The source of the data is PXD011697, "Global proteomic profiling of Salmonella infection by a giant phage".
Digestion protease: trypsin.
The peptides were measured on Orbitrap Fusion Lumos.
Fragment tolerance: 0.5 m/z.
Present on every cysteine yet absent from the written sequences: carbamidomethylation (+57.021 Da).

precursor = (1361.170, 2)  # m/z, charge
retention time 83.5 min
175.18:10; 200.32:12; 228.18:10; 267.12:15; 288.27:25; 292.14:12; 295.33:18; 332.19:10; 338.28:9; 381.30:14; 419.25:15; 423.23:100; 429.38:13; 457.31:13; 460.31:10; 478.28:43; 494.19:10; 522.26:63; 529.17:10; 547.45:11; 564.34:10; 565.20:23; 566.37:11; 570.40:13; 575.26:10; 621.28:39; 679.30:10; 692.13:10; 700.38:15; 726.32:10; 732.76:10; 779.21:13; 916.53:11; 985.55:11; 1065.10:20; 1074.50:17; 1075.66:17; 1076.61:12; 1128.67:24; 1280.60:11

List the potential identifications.
MYQVVASDLDGTLLSPDHTLSPYAK
Confidence: near certain, 99%

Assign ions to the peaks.
- 423.23: b3
- 522.26: b4
- 478.28: y4
- 621.28: b5
- 1128.67: y10
- 565.20: y5
- 295.33: b2
- 267.12: a2
- 381.30: y3
- 779.21: b7 or y7
- 1280.60: b12
- 916.53: y8
- 566.37: y5 iso1
- 460.31: y4-H2O
- 494.19: a4
- 692.13: b6

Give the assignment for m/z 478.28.
What appears at m/z 478.28 is y4, namely the last 4 residues (PYAK), charge 1+.

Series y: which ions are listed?
y3, y4, y5, y8 and y10.